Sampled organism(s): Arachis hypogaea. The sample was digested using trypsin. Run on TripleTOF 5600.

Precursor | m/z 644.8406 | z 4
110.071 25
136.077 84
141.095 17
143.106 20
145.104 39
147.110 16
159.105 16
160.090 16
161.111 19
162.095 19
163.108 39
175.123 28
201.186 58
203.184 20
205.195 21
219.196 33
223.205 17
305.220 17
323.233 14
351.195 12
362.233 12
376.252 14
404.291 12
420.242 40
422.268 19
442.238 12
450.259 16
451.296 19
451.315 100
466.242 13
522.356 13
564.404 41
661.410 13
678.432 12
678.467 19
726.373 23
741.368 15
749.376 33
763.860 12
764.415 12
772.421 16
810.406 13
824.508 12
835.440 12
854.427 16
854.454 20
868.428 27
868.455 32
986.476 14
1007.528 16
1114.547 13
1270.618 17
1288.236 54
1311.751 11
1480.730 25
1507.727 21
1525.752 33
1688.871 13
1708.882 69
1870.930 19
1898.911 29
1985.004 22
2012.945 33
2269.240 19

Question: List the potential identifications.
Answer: RGHVFEEMQRPGTPLYNIK[iTRAQ8plex] (0.99)

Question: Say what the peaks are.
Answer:
451.315 → y1
564.404 → y2
678.432 → y3
351.195 → b3
450.259 → b4
726.373 → b6
1270.618 → b10
1525.752 → b13
868.428 → b15 2+
1898.911 → b16
2012.945 → b17
661.410 → y3-NH3
1507.727 → b13-H2O
110.071 → immonium H
136.077 → immonium Y

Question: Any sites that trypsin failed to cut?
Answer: The count is 1, after R1.

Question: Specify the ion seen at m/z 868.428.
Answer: The peak at m/z 868.428 is the ion b15 2+, which here means the first 15 residues (RGHVFEEMQRPGTPL), charge 2+.

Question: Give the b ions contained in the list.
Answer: b3, b4, b6, b10, b13, b15, b16 and b17.